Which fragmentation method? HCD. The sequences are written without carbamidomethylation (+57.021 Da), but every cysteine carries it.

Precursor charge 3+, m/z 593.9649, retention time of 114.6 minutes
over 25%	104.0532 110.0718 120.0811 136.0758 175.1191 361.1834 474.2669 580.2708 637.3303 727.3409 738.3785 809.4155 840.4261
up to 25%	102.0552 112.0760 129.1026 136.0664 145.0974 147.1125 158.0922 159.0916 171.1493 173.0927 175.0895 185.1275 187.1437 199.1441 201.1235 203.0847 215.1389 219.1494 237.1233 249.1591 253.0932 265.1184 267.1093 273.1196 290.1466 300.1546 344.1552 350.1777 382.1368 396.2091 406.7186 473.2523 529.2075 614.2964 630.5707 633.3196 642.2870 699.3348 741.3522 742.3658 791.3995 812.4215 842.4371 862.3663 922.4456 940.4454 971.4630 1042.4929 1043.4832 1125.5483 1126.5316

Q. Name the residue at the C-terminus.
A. Arginine [R].

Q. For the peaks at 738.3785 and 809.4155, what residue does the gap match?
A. Spacing 71.0370 -> alanine (A), residue mass 71.0371.

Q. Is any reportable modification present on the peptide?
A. No modifications to list.

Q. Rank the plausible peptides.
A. {"VVEHDFIMATYLADR": "almost certain"}

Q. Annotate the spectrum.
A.
102.0552: imm E
104.0532: imm M
110.0718: imm H
120.0811: imm F
136.0758: imm Y
145.0974: int. AT-CO
158.0922: y(1)-NH3
171.1493: a(2)
173.0927: int. AT
175.0895: int. MA-CO
175.1191: y(1)
185.1275: int. LA
199.1441: b(2)
203.0847: int. MA
237.1233: int. TY-CO
253.0932: int. HD
265.1184: int. TY
267.1093: int. EH
273.1196: y(2)-NH3
290.1466: y(2)
300.1546: int. LAD
344.1552: y(3)-NH3
361.1834: y(3)
382.1368: int. EHD
396.2091: y(7)-H2O(2+)
474.2669: y(4)
529.2075: int. EHDF
580.2708: b(5)
637.3303: y(5)
727.3409: b(6)
738.3785: y(6)
791.3995: y(7)-H2O
809.4155: y(7)
840.4261: b(7)
922.4456: y(8)-H2O
971.4630: b(8)
1042.4929: b(9)
1125.5483: b(10)-H2O

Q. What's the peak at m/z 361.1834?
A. m/z 361.1834 is identified as y(3), representing the last 3 residues (ADR), charge 1+.

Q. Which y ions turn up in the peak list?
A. y1, y2, y3, y4, y5, y6 and y7.